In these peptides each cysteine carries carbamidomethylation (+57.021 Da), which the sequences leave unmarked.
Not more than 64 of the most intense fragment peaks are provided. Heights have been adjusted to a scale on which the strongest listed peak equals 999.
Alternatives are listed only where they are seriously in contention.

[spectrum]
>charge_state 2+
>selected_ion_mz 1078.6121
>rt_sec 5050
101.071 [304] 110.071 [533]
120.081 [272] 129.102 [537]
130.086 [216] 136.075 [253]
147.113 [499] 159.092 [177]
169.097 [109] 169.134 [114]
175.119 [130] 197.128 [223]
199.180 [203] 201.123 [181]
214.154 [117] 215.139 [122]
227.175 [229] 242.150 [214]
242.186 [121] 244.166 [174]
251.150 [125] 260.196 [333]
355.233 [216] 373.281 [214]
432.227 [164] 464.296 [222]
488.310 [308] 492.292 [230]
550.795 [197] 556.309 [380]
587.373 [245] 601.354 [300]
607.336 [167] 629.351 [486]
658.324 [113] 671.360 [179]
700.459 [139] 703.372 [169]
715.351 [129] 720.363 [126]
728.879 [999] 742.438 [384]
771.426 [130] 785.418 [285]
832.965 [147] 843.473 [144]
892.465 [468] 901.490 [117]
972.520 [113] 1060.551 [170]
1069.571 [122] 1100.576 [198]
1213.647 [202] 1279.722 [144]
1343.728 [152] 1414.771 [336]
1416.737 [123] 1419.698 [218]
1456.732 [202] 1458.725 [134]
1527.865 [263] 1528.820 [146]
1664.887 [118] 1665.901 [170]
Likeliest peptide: LLQHHITEQLQDIVDILK, almost certain, 99%
Elemental formula: C97H162N26O29
Precursor error: +4.4 ppm
Bond coverage: 16 of 17
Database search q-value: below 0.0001
Source protein: Protein phosphatase 1H (PPM1H, Q9ULR3)
Taxon: Homo sapiens
Matched peaks:
immonium Q: 101.07
immonium H: 110.07
y1-H2O: 129.10
y1-NH3: 130.09
y1: 147.11
internal IT-H2O: 197.13
a2: 199.18
internal LQ-CO: 214.15
internal IT: 215.14
b2: 227.18
internal LQ: 242.15
y2-H2O: 242.19
internal HI: 251.15
y2: 260.20
b3: 355.23
y3: 373.28
a4: 464.30
y4: 488.31
b4: 492.29
b9++: 550.80
y5: 587.37
a5: 601.35
b10++: 607.34
b5: 629.35
b11++: 671.36
y6: 700.46
b12-NH3++: 720.36
b12++: 728.88
b6: 742.44
b13++: 785.42
y14++: 832.97
b7: 843.47
b15++: 892.47
y15++: 901.49
b8: 972.52
b9: 1100.58
b10: 1213.65
y12: 1414.77
b12: 1456.73
y13: 1527.87

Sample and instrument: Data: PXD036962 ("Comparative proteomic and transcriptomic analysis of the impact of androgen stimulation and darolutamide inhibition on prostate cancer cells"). Derived from Homo sapiens. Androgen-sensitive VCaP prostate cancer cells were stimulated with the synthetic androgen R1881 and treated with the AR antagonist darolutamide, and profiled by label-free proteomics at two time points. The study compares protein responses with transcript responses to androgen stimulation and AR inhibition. The peptides come from proteins digested with trypsin. How were the spectra acquired? On Q Exactive Plus, using HCD.